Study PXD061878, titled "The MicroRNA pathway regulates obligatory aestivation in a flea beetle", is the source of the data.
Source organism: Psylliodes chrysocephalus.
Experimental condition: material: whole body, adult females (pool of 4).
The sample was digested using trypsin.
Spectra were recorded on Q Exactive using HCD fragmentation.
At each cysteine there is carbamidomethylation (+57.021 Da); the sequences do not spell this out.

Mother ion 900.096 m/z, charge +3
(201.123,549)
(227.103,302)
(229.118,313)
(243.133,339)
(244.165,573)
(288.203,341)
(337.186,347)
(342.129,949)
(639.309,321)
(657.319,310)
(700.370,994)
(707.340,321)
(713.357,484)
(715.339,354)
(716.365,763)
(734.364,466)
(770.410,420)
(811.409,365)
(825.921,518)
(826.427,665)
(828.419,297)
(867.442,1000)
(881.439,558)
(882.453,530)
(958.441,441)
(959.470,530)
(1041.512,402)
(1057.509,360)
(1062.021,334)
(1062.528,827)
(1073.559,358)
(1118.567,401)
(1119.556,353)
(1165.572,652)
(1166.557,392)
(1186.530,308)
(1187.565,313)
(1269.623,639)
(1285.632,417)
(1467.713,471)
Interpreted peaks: 700.370 (y6+), 342.129 (DPE internal), 244.165 (y2+), 959.470 (y8+), 958.441 (b8+), 1285.632 (b11+), 811.409 (y7-NH3+), 1057.509 (b9+), 707.340 (y12++), 1187.565 (y10+), 828.419 (y7+)
Candidates, best first:
1. IM(ox)DQHFGLVLDPEDLMQPIDMPK (confidence 90%)
Mods: oxidation on M2 | Formula: C119H188N28O37S3 | Theoretical neutral mass: 2697.2852 Da | Share of listed intensity explained: 29% | Bond coverage: 8 of 22 | From protein: SHSP domain-containing protein (PSYICH_LOCUS12577, A0A9P0D5B1) | Location: 24-46 | Taxon: Psylliodes chrysocephalus | Measured neutral mass: 2697.266 Da